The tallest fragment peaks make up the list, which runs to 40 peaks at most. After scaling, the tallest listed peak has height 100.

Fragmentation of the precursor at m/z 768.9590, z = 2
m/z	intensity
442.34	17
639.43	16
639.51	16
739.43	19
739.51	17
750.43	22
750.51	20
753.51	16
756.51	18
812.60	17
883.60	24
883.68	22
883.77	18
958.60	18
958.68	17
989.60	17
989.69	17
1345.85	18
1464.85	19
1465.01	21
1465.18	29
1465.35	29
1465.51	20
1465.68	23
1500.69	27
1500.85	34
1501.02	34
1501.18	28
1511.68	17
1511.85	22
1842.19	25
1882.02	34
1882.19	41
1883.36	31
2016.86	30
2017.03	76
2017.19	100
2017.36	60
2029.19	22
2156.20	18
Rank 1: [Carbamidomethyl]-ALDLAIAELKPGIR [20%] / ALD[Carbamidomethyl]LAIAELKPGIR [10%]
The site of the modification is ambiguous.
Explained peaks (first sequence):
812.60,y7
883.60,y8
639.43,y12-H2O²⁺
1345.85,b13-NH3
442.34,y4 or a4

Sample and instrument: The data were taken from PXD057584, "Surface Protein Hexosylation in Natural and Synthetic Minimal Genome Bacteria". The study covers Mycoplasmoides genitalium G37 and Mycoplasma mycoides subsp. capri str. GM12. Sample details: strain: JCVI-Syn3A; material: membrane-enriched cell fraction; genotype: synthetic minimal genome; medium: SP4 medium with 3 mg/mL maltose; time: stationary phase; extract: trypsin/Lys-C digest, C18 cleanup. Proteolytic enzyme: trypsin. Source instrument: LTQ Orbitrap Velos Pro. MS2 resolution: low (0.5 m/z tolerance).